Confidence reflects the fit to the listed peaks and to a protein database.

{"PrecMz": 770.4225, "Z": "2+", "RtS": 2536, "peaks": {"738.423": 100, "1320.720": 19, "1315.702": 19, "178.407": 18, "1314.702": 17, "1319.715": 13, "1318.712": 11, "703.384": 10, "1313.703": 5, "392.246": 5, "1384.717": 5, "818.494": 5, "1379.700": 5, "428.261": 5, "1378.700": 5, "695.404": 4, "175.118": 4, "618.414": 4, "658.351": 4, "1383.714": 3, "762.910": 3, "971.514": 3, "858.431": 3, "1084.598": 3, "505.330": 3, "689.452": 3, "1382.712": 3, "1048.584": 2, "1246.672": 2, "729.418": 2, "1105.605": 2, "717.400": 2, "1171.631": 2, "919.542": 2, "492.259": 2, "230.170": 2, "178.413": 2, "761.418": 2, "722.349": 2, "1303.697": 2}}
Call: [TMTpro]-SILAETEGM[Oxidation]LR (0.90)
Modifications: a TMTpro tag on the N-terminus and oxidation on M9; Molecular formula: C59[13C]7H115N15[15N]2O22S; Theoretical neutral mass: 1538.8299 Da; Error: +0.4 ppm; Explained intensity: 50%; Cleavages seen: 9 of 10; Protein: Ribosome-binding protein 1 (RRBP1, Q9P2E9); Location: 1133-1143; Taxon: Homo sapiens; Measured neutral mass: 1538.830 Da; Order not fixed by the main ion series: M9-L10
Assignments: 175.118 y1, 492.259 y4, 722.349 y6, 392.246 b1, 505.330 b2, 618.414 b3, 689.452 b4, 818.494 b5, 919.542 b6, 1048.584 b7, 1105.605 b8, 428.261 y4-64, 658.351 y6-64, 858.431 y8-64, 971.514 y9-64, 1084.598 y10-64, 738.423 precursor-64^2, 761.418 precursor-18^2

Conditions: Sample species: Homo sapiens. Recorded for this sample: strain: HCT116; material: cell lysate; extract: soluble fraction after 48-58 °C heat gradient; multiplexed treatments: water control, O-acetyl-ADP-ribose, ADP-ribose, nicotinamide, NAD, AMP (1 mM each). The proteins were cleaved with trypsin. The fragmentation method was HCD, and the measurements were made on Orbitrap Fusion Lumos.